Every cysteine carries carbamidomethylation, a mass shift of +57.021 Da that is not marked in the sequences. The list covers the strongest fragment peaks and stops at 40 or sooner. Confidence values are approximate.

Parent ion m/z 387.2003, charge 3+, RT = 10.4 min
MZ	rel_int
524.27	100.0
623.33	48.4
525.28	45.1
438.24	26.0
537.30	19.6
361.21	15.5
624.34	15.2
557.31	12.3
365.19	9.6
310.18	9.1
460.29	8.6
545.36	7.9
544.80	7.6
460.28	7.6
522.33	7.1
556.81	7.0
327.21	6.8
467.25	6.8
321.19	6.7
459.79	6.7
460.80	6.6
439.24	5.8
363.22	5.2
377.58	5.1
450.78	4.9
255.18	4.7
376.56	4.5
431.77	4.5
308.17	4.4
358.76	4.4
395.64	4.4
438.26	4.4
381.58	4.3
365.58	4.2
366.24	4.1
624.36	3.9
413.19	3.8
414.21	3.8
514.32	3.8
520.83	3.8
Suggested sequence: THAQVVGERY, 0.99
PTMs: none; Monoisotopic mass: 1158.5782 Da; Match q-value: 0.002; Measured neutral mass: 1158.579 Da
Fragment ions: 310.18 -> b(3), 438.24 -> b(4), 467.25 -> y(3), 524.27 -> y(4), 525.28 -> y(4) 13C, 537.30 -> b(5), 623.33 -> y(5), 624.34 -> y(5) 13C

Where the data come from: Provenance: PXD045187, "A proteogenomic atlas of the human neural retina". The biological material was derived from Homo sapiens. Experimental condition: material: neural retina; clinical group: healthy (no visual impairment). Digestion protease: chymotrypsin. Spectra were acquired on timsTOF Pro 2. MS2 resolution: low (0.5 m/z tolerance).